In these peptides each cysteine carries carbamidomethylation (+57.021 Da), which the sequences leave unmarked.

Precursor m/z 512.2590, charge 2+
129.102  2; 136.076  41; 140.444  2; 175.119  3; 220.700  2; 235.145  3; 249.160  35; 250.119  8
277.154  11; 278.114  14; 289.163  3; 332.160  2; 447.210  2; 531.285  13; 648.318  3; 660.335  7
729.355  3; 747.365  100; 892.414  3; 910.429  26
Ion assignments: y6 747.365 | Imm-Y 136.076 | a2 249.160 | y7 910.429 | y4 531.285 | b2 277.154 | y5 660.335 | y2 289.163 | y1 175.119 | y7-H2O 892.414 | y6-H2O 729.355 | y7-NH3²⁺ 447.210
First choice: LYSELENR (confidence 99%)
Modified residues: none
Molecular formula: C44H70N12O16
Calculated monoisotopic mass: 1022.5033 Da
Precursor mass error: +0.2 ppm
Share of listed intensity explained: 87%
From protein: Augmin complex subunit dgt3 (LOC113502465, A0A7E5WGL1)
Residues: 448-455
Precursor neutral mass: 1022.503 Da
Order taken from the database: L5-E6

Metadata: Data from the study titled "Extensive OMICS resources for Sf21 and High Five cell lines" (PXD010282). The study's record names Spodoptera frugiperda and Trichoplusia ni. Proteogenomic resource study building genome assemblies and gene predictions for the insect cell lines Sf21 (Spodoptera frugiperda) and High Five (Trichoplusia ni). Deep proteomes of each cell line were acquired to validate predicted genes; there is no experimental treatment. Sample details: strain: High Five; material: cells; extract: tryptic peptides, high pH reversed-phase prefractionated; method: MaxQuant Andromeda peak list, HCD FTMS. Proteins were cut into peptides with trypsin. These are deconvoluted peaks, so an ion of higher charge, the precursor included, can appear at its 1+ m/z.